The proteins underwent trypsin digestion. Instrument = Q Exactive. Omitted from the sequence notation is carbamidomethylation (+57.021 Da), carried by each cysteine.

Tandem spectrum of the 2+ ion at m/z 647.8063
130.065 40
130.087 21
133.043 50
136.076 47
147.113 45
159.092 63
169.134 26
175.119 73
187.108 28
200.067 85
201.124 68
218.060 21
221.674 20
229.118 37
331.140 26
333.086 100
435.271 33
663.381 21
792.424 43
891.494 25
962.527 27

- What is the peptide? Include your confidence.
  CGDAVELDLFR
Estimated confidence: confident

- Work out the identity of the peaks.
  y1 (175.12), y3 (435.27), y5 (663.38), y6 (792.42), y7 (891.49), y8 (962.53), b2 (218.06), b3 (333.09), a1 (133.04), int. VE-CO (201.12), int. VE (229.12)

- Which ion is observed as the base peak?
  The signal at m/z 333.086 corresponds to b3, namely the first 3 residues (CGD), charge 1+.

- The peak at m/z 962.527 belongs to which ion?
  The annotation at m/z 962.527 is y8, which stands for the last 8 residues (AVELDLFR), charge 1+.